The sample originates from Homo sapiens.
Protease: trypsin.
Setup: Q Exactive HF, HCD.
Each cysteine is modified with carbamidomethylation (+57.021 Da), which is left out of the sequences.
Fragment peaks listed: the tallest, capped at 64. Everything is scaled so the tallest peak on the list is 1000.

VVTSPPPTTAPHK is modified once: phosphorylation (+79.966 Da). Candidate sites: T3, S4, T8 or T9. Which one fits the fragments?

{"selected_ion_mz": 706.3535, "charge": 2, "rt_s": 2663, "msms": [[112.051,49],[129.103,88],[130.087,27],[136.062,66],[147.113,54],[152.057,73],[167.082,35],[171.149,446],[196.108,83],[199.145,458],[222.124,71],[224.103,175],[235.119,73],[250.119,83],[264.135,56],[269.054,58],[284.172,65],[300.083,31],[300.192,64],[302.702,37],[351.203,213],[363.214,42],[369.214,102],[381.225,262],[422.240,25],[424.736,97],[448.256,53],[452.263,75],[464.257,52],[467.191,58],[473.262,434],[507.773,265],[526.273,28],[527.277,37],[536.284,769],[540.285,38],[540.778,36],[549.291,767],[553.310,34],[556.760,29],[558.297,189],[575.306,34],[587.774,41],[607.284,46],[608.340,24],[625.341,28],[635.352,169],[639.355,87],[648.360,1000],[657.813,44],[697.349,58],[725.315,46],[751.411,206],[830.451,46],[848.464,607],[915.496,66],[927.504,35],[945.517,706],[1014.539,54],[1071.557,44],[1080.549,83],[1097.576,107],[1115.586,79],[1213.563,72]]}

site: S4 | peptide: VVTS[Phospho]PPPTTAPHK. A fit to b3 at 300.192 and y10²⁺ at 556.760 is obtained with S4 and not with T3. Localization to S4 is in line with y9²⁺ at 473.262, y8 at 848.464 and y9 at 945.517; localization to T8 is not. S4 accounts for y9²⁺ at 473.262, y8 at 848.464 and y9 at 945.517, which T9 cannot do.

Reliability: 99%
Explained peaks:
ion	m/z
y5-NH3	536.284
y9	945.517
y8	848.464
b2	199.145
a2	171.149
y9²⁺	473.262
y10-H3PO4²⁺	507.773
y3	381.225
y7	751.411
y11-H3PO4²⁺	558.297
b4-H3PO4	369.214
y8²⁺	424.736
y1-H2O	129.103
y11-H3PO4	1115.586
y4	452.263
PH internal	235.119
y11	1213.563
y2	284.172
b3	300.192
TS[Phospho] internal	269.054
b4	467.191
prec-H2O²⁺	697.349
y10-H3PO4	1014.539
y1	147.113
y9-H2O²⁺	464.257
y11²⁺	607.284
y8-H2O	830.451
y3-H2O	363.214
y9-H2O	927.504
y5	553.310
y10²⁺	556.760
y1-NH3	130.087